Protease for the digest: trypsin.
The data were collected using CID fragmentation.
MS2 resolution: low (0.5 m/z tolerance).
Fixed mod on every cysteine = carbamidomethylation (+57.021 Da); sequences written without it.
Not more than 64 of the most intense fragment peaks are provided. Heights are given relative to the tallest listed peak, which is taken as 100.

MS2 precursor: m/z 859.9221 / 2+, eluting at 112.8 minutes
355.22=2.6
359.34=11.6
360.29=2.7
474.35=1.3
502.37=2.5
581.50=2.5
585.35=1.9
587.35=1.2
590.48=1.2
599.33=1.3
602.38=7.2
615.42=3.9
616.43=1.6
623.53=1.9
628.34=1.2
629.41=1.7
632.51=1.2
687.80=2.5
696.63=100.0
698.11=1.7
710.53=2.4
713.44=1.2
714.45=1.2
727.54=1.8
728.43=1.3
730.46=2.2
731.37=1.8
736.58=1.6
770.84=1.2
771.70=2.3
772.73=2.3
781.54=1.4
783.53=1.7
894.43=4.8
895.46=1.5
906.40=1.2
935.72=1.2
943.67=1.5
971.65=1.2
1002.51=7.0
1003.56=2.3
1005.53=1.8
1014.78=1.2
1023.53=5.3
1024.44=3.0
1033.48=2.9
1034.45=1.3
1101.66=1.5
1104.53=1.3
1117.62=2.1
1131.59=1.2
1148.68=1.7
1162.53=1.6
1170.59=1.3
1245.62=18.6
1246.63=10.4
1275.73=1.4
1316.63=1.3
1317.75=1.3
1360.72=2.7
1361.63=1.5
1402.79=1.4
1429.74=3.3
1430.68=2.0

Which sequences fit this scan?
DPDVIREYEQDALR (confidence 99%)

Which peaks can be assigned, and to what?
359.34 y3, 360.29 y3 13C, 581.50 y9-H2O^2, 602.38 y5, 696.63 y11^2, 894.43 y7, 895.46 y7 13C, 1023.53 y8, 1024.44 y8 13C, 1117.62 b9, 1245.62 b10, 1246.63 b10 13C, 1360.72 b11, 1361.63 b11 13C

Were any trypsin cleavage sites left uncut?
The count is 1, after R6.

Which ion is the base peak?
The peak at m/z 696.63 is the ion y11^2, which here means the last 11 residues (VIREYEQDALR), charge 2+.

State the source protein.
Lysophospholipase (B9G79_03735, A0A1Z3N5J5, Bdellovibrio bacteriovorus), residues 176 to 189.